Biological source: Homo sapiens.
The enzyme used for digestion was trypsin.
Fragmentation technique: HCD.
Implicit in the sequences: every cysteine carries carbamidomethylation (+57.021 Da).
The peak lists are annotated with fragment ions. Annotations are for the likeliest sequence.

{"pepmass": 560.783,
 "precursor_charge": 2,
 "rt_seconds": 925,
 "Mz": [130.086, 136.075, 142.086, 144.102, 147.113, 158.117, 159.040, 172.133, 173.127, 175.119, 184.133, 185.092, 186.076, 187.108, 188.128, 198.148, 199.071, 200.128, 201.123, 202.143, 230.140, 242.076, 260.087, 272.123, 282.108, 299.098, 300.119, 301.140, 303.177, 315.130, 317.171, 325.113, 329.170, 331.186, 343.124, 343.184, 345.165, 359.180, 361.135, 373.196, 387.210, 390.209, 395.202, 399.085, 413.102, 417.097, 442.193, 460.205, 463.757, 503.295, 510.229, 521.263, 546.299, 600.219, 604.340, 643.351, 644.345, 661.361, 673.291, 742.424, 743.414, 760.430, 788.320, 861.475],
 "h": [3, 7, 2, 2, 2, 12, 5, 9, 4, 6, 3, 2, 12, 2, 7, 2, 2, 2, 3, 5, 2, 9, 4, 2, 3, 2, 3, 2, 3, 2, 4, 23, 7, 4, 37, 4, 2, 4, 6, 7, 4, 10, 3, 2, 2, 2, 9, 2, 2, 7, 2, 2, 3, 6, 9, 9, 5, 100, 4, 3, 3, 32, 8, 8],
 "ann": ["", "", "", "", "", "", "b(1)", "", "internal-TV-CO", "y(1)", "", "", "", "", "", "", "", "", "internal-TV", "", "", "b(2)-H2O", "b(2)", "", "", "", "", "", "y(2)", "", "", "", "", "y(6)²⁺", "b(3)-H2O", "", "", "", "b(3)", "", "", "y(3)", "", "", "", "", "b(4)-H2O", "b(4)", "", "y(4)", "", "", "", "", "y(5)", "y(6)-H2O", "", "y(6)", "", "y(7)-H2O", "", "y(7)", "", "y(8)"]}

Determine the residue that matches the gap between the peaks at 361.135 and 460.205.
A residue mass of 99.068, that of valine (V), matches the observed gap of 99.070.

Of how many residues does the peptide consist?
It contains 10 residues.

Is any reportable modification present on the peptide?
Affirmative: carbamylation on the N-terminus.

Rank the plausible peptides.
(carb)-DTTVGTLSQR - 99%

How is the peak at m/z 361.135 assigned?
The m/z 361.135 peak is b(3), meaning the first 3 residues (DTT), charge 1+.

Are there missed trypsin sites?
No.

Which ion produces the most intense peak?
m/z 661.361, ion y(6), the last 6 residues (GTLSQR), charge 1+.

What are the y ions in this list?
y1, y2, y3, y4, y5, y6, y7 and y8.